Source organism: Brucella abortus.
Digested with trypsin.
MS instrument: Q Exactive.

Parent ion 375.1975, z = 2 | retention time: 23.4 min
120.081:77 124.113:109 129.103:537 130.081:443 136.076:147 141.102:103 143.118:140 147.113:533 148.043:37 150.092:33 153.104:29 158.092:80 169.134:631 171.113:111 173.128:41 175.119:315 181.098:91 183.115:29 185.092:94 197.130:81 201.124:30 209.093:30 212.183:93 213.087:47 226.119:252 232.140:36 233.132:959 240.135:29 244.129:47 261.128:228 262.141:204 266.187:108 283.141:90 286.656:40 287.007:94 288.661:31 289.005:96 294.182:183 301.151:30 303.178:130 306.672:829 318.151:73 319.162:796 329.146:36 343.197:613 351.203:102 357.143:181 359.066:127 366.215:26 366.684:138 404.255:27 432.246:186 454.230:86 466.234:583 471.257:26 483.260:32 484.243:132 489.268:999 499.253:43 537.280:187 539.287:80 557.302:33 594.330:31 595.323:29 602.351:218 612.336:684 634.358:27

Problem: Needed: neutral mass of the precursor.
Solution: Neutral mass: 748.380 Da; formula: (m/z − 1.00728) × 2.

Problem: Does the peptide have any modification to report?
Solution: Yes, report oxidation on M1.

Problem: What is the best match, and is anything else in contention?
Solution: M(ox)LGIGDK (confidence 99%)

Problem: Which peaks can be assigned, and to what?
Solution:
129.10  y1-18
147.11  y1
197.13  b2-64
233.13  a2
244.13  y2-18
261.13  b2
262.14  y2
301.15  y3-18
318.15  b3
319.16  y3
343.20  precursor-64^2+
366.68  precursor-17^2+
432.25  y4
471.26  y5-18
489.27  y5
539.29  b6-64
602.35  y6

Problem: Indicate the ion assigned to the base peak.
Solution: m/z 489.268 is labelled y5, which refers to the last 5 residues (GIGDK), charge 1+.

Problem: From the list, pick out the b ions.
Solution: b2 and b3.

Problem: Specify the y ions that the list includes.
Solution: y1, y2, y3, y4, y5 and y6.